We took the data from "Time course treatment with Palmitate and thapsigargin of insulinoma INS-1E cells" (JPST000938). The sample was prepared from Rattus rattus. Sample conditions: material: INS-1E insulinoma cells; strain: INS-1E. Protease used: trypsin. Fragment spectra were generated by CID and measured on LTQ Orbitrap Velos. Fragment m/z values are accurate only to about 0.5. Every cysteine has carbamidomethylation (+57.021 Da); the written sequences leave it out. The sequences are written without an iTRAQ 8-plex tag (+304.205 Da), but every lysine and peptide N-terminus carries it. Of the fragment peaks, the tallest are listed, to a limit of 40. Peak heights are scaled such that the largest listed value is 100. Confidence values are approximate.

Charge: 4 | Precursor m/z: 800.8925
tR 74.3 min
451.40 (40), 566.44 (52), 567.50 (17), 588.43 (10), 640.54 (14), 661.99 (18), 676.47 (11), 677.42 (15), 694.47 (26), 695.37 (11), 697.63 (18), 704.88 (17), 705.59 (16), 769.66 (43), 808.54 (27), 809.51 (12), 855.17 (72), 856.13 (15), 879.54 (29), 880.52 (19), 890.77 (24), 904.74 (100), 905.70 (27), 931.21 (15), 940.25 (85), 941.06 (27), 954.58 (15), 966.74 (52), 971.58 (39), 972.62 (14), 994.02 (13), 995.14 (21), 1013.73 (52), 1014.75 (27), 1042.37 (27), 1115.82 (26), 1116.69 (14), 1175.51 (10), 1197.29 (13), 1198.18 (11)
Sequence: VTYLVHDFEEGGGVAM(ox)GM(ox)YNQDK
ID confidence: very high
Chemical formula: C126[13C]14H214N34[15N]2O45S2; Mass error: -0.2 ppm; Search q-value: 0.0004; Neutral mass: 3199.541 Da; Residues the ladder does not order: V1-E9
Peak identities:
451.40 (40) = y1, 566.44 (52) = y2, 567.50 (17) = y2 iso1, 588.43 (10) = y7(2+), 640.54 (14) = b8(2+) or a3, 661.99 (18) = y8(2+), 676.47 (11) = y3-H2O, 677.42 (15) = y3-NH3, 694.47 (26) = y3, 695.37 (11) = y3 iso1, 697.63 (18) = y9(2+), 704.88 (17) = b9(2+), 705.59 (16) = ?, 769.66 (43) = b10(2+), 808.54 (27) = y4, 809.51 (12) = y4 iso1, 855.17 (72) = b13(2+), 856.13 (15) = ?, 879.54 (29) = ?, 880.52 (19) = ?, 890.77 (24) = ?, 904.74 (100) = b14(2+), 905.70 (27) = ?, 931.21 (15) = b15-H2O(2+), 940.25 (85) = b15(2+), 941.06 (27) = ?, 954.58 (15) = y5-NH3, 966.74 (52) = ?, 971.58 (39) = y5, 972.62 (14) = y5 iso1, 994.02 (13) = ?, 995.14 (21) = ?, 1013.73 (52) = b16(2+), 1014.75 (27) = ?, 1042.37 (27) = b17(2+), 1115.82 (26) = b18(2+), 1116.69 (14) = ?, 1175.51 (10) = y7, 1197.29 (13) = b19(2+), 1198.18 (11) = ?